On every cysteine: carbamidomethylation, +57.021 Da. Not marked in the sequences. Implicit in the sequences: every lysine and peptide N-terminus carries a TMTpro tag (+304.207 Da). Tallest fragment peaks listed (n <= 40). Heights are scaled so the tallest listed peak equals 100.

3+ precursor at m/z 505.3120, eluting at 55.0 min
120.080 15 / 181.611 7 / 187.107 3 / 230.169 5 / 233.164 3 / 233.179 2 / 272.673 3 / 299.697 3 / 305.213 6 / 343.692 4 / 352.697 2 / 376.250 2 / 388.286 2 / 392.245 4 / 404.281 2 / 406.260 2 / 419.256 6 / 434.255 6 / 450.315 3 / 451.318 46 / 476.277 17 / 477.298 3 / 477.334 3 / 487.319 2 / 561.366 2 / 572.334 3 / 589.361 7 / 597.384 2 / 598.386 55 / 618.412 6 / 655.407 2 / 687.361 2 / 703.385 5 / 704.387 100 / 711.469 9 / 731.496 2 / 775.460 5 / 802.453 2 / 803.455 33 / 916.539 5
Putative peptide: NGLDVLFK
Match probability: 99%
Competing matches: none close
Chemical formula: C58[13C]14H118N12[15N]4O18
Monoisotopic mass: 1512.9161 Da
Error: -1.3 ppm
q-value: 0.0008
Organism: Homo sapiens
Neutral mass: 1512.914 Da
Residues whose order the peaks leave open: none
Fragment matches: immonium F (120.08) | y2²⁺ (299.70) | tag ion (305.21) | b1 (419.26) | y1 (451.32) | b2 (476.28) | a3 (561.37) | b3-NH3 (572.33) | b3 (589.36) | y2 (598.39) | b4-NH3 (687.36) | b4 (704.39) | y3 (711.47) | a5 (775.46) | b5 (803.46) | b6 (916.54)

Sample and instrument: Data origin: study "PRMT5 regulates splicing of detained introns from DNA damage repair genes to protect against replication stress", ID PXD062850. Taxonomy: Homo sapiens. Recorded for this sample: material: Merkel cell carcinoma cells. Protein digestion was performed with trypsin. The peptide ions were fragmented by HCD; the mass spectrometer was Orbitrap Eclipse.